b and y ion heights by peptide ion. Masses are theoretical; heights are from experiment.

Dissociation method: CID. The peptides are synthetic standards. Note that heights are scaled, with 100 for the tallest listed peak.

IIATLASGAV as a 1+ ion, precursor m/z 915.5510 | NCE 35
#1 mz=399.260 int=2 b4
#2 mz=512.344 int=5 b5
#3 mz=517.298 int=3 y6
#4 mz=583.381 int=10 b6
#5 mz=618.346 int=5 y7
#6 mz=670.413 int=7 b7
#7 mz=689.383 int=7 y8
#8 mz=727.435 int=19 b8
#9 mz=798.472 int=100 b9
#10 mz=802.467 int=1 y9

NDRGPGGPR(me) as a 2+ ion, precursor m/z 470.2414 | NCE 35
#1 mz=189.135 int=4 y1
#2 mz=230.077 int=2 b2
#3 mz=249.145 int=2 y5^2+
#4 mz=286.187 int=2 y2
#5 mz=327.651 int=2 b7^2+
#6 mz=343.209 int=4 y3
#7 mz=355.706 int=100 y7^2+
#8 mz=386.178 int=10 b3
#9 mz=400.230 int=3 y4
#10 mz=413.220 int=4 y8^2+
#11 mz=443.200 int=3 b4
#12 mz=497.283 int=11 y5
#13 mz=540.253 int=1 b5
#14 mz=554.305 int=28 y6
#15 mz=597.274 int=4 b6
#16 mz=654.295 int=9 b7
#17 mz=751.348 int=4 b8

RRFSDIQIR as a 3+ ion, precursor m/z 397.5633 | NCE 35
#1 mz=175.119 int=25 y1
#2 mz=288.203 int=17 y2
#3 mz=322.690 int=8 y5^2+
#4 mz=331.672 int=100 b5^2+
#5 mz=388.214 int=25 b6^2+
#6 mz=416.262 int=17 y3
#7 mz=452.243 int=42 b7^2+
#8 mz=508.785 int=42 b8^2+
#9 mz=517.791 int=33 y8^2+
#10 mz=529.346 int=50 y4

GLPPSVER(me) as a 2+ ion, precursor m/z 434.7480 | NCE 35
#1 mz=171.113 int=2 b2
#2 mz=189.135 int=3 y1
#3 mz=349.695 int=100 y6^2+
#4 mz=406.237 int=3 y7^2+
#5 mz=417.246 int=6 y3
#6 mz=601.330 int=2 y5
#7 mz=680.361 int=2 b7
#8 mz=698.383 int=5 y6

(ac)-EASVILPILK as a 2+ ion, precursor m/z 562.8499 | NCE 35
#1 mz=243.098 int=3 b2
#2 mz=260.197 int=2 y2
#3 mz=292.213 int=2 y5^2+
#4 mz=330.130 int=5 b3
#5 mz=373.281 int=2 y3
#6 mz=398.289 int=2 y7^2+
#7 mz=429.198 int=26 b4
#8 mz=441.805 int=2 y8^2+
#9 mz=470.334 int=47 y4
#10 mz=477.323 int=7 y9^2+
#11 mz=542.282 int=28 b5
#12 mz=583.418 int=27 y5
#13 mz=655.366 int=37 b6
#14 mz=696.502 int=100 y6
#15 mz=752.419 int=2 b7
#16 mz=795.570 int=8 y7
#17 mz=865.503 int=3 b8
#18 mz=882.602 int=4 y8
#19 mz=953.639 int=2 y9
#20 mz=978.587 int=6 b9

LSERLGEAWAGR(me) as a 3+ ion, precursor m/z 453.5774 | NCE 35
#1 mz=159.100 int=7 y3^2+
#2 mz=189.135 int=3 y1
#3 mz=201.123 int=11 b2
#4 mz=243.637 int=17 b4^2+
#5 mz=246.156 int=31 y2
#6 mz=252.140 int=22 y4^2+
#7 mz=287.658 int=15 y5^2+
#8 mz=300.179 int=2 b5^2+
#9 mz=317.193 int=89 y3
#10 mz=328.690 int=2 b6^2+
#11 mz=380.690 int=1 y7^2+
#12 mz=393.211 int=20 b7^2+
#13 mz=428.730 int=52 b8^2+
#14 mz=437.233 int=2 y8^2+
#15 mz=486.267 int=4 b4
#16 mz=503.272 int=61 y4
#17 mz=515.283 int=7 y9^2+
#18 mz=521.769 int=59 b9^2+
#19 mz=557.288 int=23 b10^2+
#20 mz=574.310 int=20 y5
#21 mz=579.804 int=73 y10^2+
#22 mz=585.799 int=1 b11^2+
#23 mz=599.351 int=4 b5
#24 mz=623.320 int=100 y11^2+
#25 mz=656.373 int=6 b6
#26 mz=703.352 int=2 y6
#27 mz=760.374 int=1 y7
#28 mz=785.415 int=16 b7
#29 mz=856.452 int=26 b8

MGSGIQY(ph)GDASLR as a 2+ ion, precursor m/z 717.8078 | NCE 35
#1 mz=276.101 int=4 b3
#2 mz=288.203 int=16 y2
#3 mz=333.123 int=9 b4
#4 mz=375.235 int=42 y3
#5 mz=431.179 int=4 y7^2+
#6 mz=446.207 int=100 b5
#7 mz=551.750 int=25 y9^2+
#8 mz=561.299 int=16 y5
#9 mz=574.265 int=22 b6
#10 mz=580.261 int=33 y10^2+
#11 mz=618.321 int=96 y6
#12 mz=817.295 int=21 b7
#13 mz=861.350 int=75 y7
#14 mz=874.316 int=9 b8
#15 mz=989.343 int=43 b9
#16 mz=1060.380 int=8 b10
#17 mz=1102.493 int=6 y9
#18 mz=1147.413 int=2 b11
#19 mz=1159.514 int=12 y10
#20 mz=1246.546 int=2 y11
#21 mz=1260.497 int=2 b12
#22 mz=1303.568 int=1 y12

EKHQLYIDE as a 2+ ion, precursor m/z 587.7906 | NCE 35
#1 mz=258.145 int=5 b2
#2 mz=263.087 int=57 y2
#3 mz=376.171 int=20 y3
#4 mz=395.204 int=4 b3
#5 mz=400.208 int=5 b6^2+
#6 mz=456.751 int=43 b7^2+
#7 mz=514.264 int=100 b8^2+
#8 mz=523.262 int=34 b4
#9 mz=539.235 int=30 y4
#10 mz=636.346 int=30 b5
#11 mz=652.319 int=12 y5
#12 mz=780.377 int=11 y6
#13 mz=799.410 int=29 b6
#14 mz=912.494 int=46 b7
#15 mz=917.436 int=27 y7
#16 mz=1027.521 int=9 b8

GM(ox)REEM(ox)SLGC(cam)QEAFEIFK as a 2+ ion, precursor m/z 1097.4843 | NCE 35
#1 mz=407.265 int=38 y3
#2 mz=536.308 int=25 y4
#3 mz=619.250 int=38 b5
#4 mz=683.376 int=50 y5
#5 mz=754.413 int=75 y6
#6 mz=766.286 int=38 b6
#7 mz=829.834 int=25 b14^2+
#8 mz=853.318 int=38 b7
#9 mz=883.456 int=25 y7
#10 mz=894.355 int=38 b15^2+
#11 mz=950.897 int=38 b16^2+
#12 mz=966.402 int=75 b8
#13 mz=995.456 int=25 y16^2+
#14 mz=1011.515 int=25 y8
#15 mz=1023.423 int=38 b9
#16 mz=1024.432 int=62 b17^2+
#17 mz=1068.974 int=50 y17^2+
#18 mz=1171.545 int=12 y9
#19 mz=1183.454 int=25 b10
#20 mz=1228.567 int=100 y10
#21 mz=1311.513 int=38 b11
#22 mz=1341.651 int=25 y11
#23 mz=1428.683 int=25 y12
#24 mz=1440.555 int=62 b12
#25 mz=1511.592 int=75 b13
#26 mz=1575.718 int=50 y13
#27 mz=1658.661 int=50 b14
#28 mz=1787.703 int=75 b15
#29 mz=1900.787 int=88 b16

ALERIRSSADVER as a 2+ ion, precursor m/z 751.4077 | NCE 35
#1 mz=304.162 int=2 y2
#2 mz=403.230 int=100 y3
#3 mz=460.233 int=2 y8^2+
#4 mz=470.272 int=9 b4
#5 mz=516.775 int=4 y9^2+
#6 mz=518.257 int=6 y4
#7 mz=550.296 int=70 b10^2+
#8 mz=583.356 int=4 b5
#9 mz=589.294 int=4 y5
#10 mz=594.826 int=42 y10^2+
#11 mz=599.831 int=6 b11^2+
#12 mz=659.347 int=6 y11^2+
#13 mz=664.352 int=74 b12^2+
#14 mz=676.326 int=8 y6
#15 mz=715.889 int=9 y12^2+
#16 mz=739.457 int=11 b6
#17 mz=763.358 int=21 y7
#18 mz=984.559 int=6 b9
#19 mz=1032.543 int=6 y9
#20 mz=1099.585 int=81 b10
#21 mz=1198.654 int=9 b11
#22 mz=1327.696 int=94 b12

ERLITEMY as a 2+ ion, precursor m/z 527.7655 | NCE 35
#1 mz=182.081 int=43 y1
#2 mz=286.151 int=4 b2
#3 mz=313.122 int=34 y2
#4 mz=371.708 int=3 b6^2+
#5 mz=399.235 int=12 b3
#6 mz=437.229 int=40 b7^2+
#7 mz=442.164 int=7 y3
#8 mz=512.319 int=34 b4
#9 mz=543.212 int=22 y4
#10 mz=613.367 int=13 b5
#11 mz=656.296 int=1 y5
#12 mz=742.409 int=60 b6
#13 mz=769.380 int=4 y6
#14 mz=873.450 int=100 b7

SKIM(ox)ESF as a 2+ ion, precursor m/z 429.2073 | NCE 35
#1 mz=166.086 int=62 y1
#2 mz=216.134 int=38 b2
#3 mz=253.118 int=26 y2
#4 mz=303.152 int=1 b5^2+
#5 mz=329.218 int=11 b3
#6 mz=346.668 int=33 b6^2+
#7 mz=382.161 int=30 y3
#8 mz=385.691 int=2 y6^2+
#9 mz=476.254 int=55 b4
#10 mz=529.196 int=15 y4
#11 mz=605.296 int=36 b5
#12 mz=642.280 int=61 y5
#13 mz=692.328 int=100 b6

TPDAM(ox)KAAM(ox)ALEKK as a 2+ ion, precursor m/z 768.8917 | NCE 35
#1 mz=275.208 int=17 y2
#2 mz=314.135 int=8 b3
#3 mz=385.172 int=6 b4
#4 mz=404.250 int=11 y3
#5 mz=510.728 int=6 b10^2+
#6 mz=517.334 int=14 y4
#7 mz=532.207 int=6 b5
#8 mz=567.270 int=6 b11^2+
#9 mz=576.809 int=6 y10^2+
#10 mz=588.372 int=11 y5
#11 mz=612.328 int=56 y11^2+
#12 mz=631.791 int=22 b12^2+
#13 mz=660.302 int=22 b6
#14 mz=669.841 int=100 y12^2+
#15 mz=695.839 int=78 b13^2+
#16 mz=718.368 int=39 y13^2+
#17 mz=731.339 int=25 b7
#18 mz=735.407 int=19 y6
#19 mz=802.376 int=14 b8
#20 mz=806.444 int=25 y7
#21 mz=877.481 int=33 y8
#22 mz=949.412 int=11 b9
#23 mz=1005.576 int=19 y9
#24 mz=1020.449 int=14 b10
#25 mz=1133.533 int=25 b11
#26 mz=1152.612 int=8 y10
#27 mz=1223.649 int=8 y11
#28 mz=1262.576 int=53 b12
#29 mz=1338.676 int=6 y12
#30 mz=1390.671 int=11 b13